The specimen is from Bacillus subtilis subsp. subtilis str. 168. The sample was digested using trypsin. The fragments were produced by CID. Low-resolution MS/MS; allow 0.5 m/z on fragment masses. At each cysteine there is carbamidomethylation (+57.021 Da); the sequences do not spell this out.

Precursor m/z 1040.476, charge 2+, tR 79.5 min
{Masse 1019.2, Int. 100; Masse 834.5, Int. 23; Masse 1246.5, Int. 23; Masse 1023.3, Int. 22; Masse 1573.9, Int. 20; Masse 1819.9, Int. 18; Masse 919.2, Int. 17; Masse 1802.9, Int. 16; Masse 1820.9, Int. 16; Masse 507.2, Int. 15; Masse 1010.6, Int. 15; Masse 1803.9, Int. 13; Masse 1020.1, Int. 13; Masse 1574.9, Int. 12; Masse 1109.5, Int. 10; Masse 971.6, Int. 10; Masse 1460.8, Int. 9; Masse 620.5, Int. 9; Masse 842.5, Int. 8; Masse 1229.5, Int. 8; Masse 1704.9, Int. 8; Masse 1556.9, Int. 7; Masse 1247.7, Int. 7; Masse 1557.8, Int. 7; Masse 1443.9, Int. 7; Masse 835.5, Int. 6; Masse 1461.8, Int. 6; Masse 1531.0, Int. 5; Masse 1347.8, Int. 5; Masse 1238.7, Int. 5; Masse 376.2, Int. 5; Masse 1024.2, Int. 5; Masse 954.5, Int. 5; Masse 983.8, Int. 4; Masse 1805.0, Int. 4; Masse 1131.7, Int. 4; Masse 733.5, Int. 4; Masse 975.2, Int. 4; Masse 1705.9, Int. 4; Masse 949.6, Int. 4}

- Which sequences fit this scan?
  [Carbamyl]-AEGARSNIECDTLIMDNK (0.85); alternatively something unlisted (0.15)

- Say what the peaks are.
  376.2 -> y3; 507.2 -> y4; 620.5 -> y5; 733.5 -> y6; 834.5 -> y7; 949.6 -> y8; 1109.5 -> y9; 1238.7 -> y10; 919.2 -> y16++; 983.8 -> y17++; 842.5 -> b8; 971.6 -> b9; 1131.7 -> b10; 1246.5 -> b11; 1347.8 -> b12; 1460.8 -> b13; 1573.9 -> b14; 1704.9 -> b15; 1819.9 -> b16; 954.5 -> b9-NH3; 1229.5 -> b11-NH3; 1443.9 -> b13-NH3; 1556.9 -> b14-NH3; 1802.9 -> b16-NH3; 835.5 -> y7 isotope; 1247.7 -> b11 isotope; 1461.8 -> b13 isotope; 1557.8 -> b14-NH3 isotope; 1574.9 -> b14 isotope; 1705.9 -> b15 isotope; 1803.9 -> b16-NH3 isotope; 1820.9 -> b16 isotope

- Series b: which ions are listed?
  b8, b9, b10, b11, b12, b13, b14, b15 and b16.

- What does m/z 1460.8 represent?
  The ion observed at m/z 1460.8 is b13. It represents the first 13 residues (AEGARSNIECDTL), charge 1+.

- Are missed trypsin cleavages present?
  missed=1; after R5.